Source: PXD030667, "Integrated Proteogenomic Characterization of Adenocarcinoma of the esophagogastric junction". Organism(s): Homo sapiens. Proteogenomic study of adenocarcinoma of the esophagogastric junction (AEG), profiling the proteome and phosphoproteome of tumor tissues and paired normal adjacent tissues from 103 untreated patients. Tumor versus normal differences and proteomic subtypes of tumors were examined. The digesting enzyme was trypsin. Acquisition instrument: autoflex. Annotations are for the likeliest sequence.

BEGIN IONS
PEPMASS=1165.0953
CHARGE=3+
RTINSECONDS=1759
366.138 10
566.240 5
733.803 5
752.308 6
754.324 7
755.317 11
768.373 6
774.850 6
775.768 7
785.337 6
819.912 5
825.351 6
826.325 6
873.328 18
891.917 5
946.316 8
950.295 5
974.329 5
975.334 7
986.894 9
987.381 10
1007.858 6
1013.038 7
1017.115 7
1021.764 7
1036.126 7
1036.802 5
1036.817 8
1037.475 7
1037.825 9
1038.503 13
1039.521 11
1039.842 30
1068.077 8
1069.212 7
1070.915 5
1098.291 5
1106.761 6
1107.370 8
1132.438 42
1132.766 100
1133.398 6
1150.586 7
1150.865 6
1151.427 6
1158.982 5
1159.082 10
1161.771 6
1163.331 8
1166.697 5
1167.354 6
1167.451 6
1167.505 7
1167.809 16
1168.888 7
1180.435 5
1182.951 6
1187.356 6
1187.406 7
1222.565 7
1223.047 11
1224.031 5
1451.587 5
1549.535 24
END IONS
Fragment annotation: 1187.406 -> y19++; 754.324 -> b7; 873.328 -> b15++; 1132.438 -> precursor-H3PO4+++; 1159.082 -> precursor-H2O+++; 1132.766 -> precursor-H3PO4+++ isotope
Proposed sequence: RC(cam)PAPGDTQHS(ph)EEAEPEPS(ph)QEAES(ph)GSWER
Reliability: 0.15
Lower-ranked matches: RC(cam)PAPGDTQHS(ph)EEAEPEPSQEAES(ph)GS(ph)WER (confidence 0.10); RC(cam)PAPGDTQHS(ph)EEAEPEPS(ph)QEAESGS(ph)WER (confidence 0.10); other (confidence 0.65)
The fragments leave the site open.
Neutral mass: 3492.264 Da